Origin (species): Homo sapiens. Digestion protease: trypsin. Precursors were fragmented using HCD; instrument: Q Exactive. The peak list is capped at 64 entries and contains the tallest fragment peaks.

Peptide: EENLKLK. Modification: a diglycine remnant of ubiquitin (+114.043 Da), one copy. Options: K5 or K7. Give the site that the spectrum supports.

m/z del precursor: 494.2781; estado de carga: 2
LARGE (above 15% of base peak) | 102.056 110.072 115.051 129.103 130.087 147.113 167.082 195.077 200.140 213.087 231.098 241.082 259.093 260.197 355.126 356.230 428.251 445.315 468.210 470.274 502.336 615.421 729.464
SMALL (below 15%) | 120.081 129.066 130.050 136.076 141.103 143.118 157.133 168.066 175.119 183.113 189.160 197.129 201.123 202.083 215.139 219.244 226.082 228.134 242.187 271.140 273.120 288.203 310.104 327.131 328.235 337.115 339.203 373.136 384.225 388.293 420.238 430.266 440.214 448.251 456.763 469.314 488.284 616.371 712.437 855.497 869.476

Take y1 at 147.113 and y2 at 260.197: this evidence fits K5 and not K7. It is on K5, making the peptide EENLK[GG]LK.

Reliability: probable, 85%
Next best: EENIK[GG]IK	outside chance, 15%
Fragment ions under the best match: 102.06: a1, 129.10: y1-H2O, 130.09: y1-NH3, 147.11: y1, 200.14: internal NL-CO, 228.13: internal NL, 231.10: a2, 241.08: b2-H2O, 242.19: y2-H2O, 259.09: b2, 260.20: y2, 328.24: internal LK[GG]-CO, 355.13: b3-H2O, 356.23: internal LK[GG], 373.14: b3, 468.21: b4-H2O, 469.31: internal LK[GG]L, 470.27: internal NLK[GG], 502.34: y3, 615.42: y4, 712.44: y5-NH3, 729.46: y5